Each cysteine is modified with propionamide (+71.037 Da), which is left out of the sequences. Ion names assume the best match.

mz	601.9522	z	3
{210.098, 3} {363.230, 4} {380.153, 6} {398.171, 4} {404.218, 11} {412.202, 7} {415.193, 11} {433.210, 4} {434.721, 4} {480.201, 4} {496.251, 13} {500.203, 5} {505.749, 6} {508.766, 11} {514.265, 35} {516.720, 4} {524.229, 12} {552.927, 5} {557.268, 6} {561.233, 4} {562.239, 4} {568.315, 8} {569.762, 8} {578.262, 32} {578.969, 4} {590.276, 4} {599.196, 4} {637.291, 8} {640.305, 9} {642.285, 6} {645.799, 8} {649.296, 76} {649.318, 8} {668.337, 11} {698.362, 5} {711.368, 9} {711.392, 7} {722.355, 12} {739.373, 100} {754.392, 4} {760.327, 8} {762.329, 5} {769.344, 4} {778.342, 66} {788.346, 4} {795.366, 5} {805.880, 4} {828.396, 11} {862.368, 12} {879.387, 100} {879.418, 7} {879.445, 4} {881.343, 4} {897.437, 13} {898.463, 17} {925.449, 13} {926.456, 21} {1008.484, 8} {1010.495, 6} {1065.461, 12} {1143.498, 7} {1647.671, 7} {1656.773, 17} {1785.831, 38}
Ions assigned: 398.17 is b4-NH3; 404.22 is y3; 412.20 is internal PGAW; 415.19 is b4; 496.25 is b5-H2O; 514.27 is b5; 524.23 is y8-H2O++; 561.23 is y4-NH3; 569.76 is b11-NH3++; 578.26 is y4; 637.29 is y11-NH3++; 642.29 is internal PGAWTE; 645.80 is y11++; 649.30 is y5; 668.34 is b7; 722.36 is b8-NH3; 739.37 is b8; 760.33 is y6-H2O; 778.34 is y6; 862.37 is y7-NH3; 879.39 is y7; 925.45 is b9; 1008.48 is b10-H2O; 1065.46 is y8
Call: GNDKVPGAWTEACEQK, near certain
Modifications: only the fixed ones
Monoisotopic mass: 1802.8257 Da
Error: +5.0 ppm
Cleavages seen: 9 of 15
Protein match: Cytosolic 10-formyltetrahydrofolate dehydrogenase (ALDH1L1, O75891)
Residues: 226-241
Observed mass: 1802.835 Da
Order not fixed by the main ion series: G1-K4, P6-G7, E14-K16

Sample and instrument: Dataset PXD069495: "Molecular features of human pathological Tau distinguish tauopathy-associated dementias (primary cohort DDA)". Origin (species): Homo sapiens. The sample: material: cerebral cortex; clinical group: chronic traumatic encephalopathy; extract: sarkosyl-insoluble fraction. Protease: trypsin. Data were collected on timsTOF Pro.